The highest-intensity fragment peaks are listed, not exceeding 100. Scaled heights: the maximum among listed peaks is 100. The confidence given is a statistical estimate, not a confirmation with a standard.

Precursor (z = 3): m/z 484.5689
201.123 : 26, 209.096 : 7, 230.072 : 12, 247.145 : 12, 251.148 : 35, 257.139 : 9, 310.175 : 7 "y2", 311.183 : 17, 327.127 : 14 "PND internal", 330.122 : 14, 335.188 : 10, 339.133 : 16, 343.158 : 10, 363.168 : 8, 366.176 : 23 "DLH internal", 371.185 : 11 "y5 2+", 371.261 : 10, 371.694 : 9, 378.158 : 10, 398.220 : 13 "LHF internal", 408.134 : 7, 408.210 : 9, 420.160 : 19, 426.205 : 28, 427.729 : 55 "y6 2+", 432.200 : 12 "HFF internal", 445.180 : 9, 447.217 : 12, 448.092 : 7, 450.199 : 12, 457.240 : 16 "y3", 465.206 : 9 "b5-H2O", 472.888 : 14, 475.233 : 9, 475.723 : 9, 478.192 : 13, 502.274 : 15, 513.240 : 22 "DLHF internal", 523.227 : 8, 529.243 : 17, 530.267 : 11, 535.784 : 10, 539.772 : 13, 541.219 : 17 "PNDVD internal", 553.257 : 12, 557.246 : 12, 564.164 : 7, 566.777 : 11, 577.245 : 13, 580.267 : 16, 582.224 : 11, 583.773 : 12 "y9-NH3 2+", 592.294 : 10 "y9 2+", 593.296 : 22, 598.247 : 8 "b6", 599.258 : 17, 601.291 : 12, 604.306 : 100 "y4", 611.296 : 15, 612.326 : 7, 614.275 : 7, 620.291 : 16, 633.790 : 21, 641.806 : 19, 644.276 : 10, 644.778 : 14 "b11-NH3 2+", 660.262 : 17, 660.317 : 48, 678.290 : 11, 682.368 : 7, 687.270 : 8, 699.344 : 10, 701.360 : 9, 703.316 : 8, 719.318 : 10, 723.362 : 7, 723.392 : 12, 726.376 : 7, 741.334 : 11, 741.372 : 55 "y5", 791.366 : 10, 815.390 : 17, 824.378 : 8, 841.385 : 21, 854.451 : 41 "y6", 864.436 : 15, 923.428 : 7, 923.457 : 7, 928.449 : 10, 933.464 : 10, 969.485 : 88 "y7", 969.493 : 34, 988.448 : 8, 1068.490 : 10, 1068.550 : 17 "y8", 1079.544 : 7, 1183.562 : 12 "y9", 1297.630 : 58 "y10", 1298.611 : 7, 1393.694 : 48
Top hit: GPNDVDLHFFYK (confidence 0.99)
Calculated monoisotopic mass: 1450.6881 Da; Matched intensity: 37%; Bonds covered: 9 of 11; Residues the ladder does not order: G1-P2, Y11-K12

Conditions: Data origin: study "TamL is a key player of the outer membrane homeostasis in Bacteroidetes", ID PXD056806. Species of origin: Flavobacterium johnsoniae. The sample: medium: CYE medium. The protein sample was treated with trypsin for digestion. Analysis was carried out on timsTOF Pro.